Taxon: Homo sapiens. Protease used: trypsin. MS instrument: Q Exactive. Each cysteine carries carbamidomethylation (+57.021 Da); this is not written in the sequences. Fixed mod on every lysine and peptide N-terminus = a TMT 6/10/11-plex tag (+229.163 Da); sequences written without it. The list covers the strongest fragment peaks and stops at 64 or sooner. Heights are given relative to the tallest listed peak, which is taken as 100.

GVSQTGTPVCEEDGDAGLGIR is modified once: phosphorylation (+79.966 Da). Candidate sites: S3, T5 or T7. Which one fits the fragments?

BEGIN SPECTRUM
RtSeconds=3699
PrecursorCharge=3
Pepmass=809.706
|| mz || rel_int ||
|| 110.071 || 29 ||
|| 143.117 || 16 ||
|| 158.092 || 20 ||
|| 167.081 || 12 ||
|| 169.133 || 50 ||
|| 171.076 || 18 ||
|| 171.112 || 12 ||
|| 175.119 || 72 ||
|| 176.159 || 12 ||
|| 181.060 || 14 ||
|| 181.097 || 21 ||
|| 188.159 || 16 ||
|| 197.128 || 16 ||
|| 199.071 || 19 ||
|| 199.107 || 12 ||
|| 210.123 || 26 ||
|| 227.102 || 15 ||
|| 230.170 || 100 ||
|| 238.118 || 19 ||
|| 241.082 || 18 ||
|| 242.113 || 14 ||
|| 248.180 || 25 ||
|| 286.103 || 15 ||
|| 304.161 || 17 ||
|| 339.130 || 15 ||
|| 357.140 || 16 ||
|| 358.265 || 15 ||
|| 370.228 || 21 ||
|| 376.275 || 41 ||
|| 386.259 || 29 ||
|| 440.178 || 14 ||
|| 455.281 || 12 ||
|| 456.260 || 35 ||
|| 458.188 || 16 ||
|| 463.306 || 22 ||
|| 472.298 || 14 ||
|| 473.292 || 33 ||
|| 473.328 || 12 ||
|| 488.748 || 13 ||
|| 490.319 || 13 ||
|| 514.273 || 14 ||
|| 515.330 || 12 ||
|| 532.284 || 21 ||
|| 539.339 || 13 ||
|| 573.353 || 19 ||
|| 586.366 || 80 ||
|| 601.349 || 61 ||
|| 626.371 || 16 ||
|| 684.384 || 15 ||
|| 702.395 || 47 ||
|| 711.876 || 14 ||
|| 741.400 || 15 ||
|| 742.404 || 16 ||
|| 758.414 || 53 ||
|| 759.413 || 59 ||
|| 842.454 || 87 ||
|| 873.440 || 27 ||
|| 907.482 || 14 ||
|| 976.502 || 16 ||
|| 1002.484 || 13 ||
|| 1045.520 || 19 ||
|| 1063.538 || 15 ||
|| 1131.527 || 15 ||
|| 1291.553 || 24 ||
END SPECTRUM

The answer is T7, corresponding to GVSQTGT(ph)PVCEEDGDAGLGIR. Agreement with b5 at 702.395 and b6 at 759.413 is found for T7 but not for T5. With the modification on T7 there is a fit to b4 at 601.349, b5 at 702.395 and b6 at 759.413; with it on S3 there is not.

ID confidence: confident
Explained peaks: 143.117 (internal GL-CO), 158.092 (y1-NH3), 169.133 (internal PV-CO), 171.112 (internal GL), 175.119 (y1), 197.128 (internal PV), 230.170 (tag ion), 358.265 (a2), 386.259 (b2), 455.281 (b3-H2O), 473.292 (b3), 515.330 (y5), 573.353 (a4), 586.366 (y6), 601.349 (b4), 684.384 (b5-H2O), 702.395 (b5), 758.414 (y8), 759.413 (b6), 842.454 (b7-H3PO4), 873.440 (y9), 1002.484 (y10), 1131.527 (y11), 1291.553 (y12)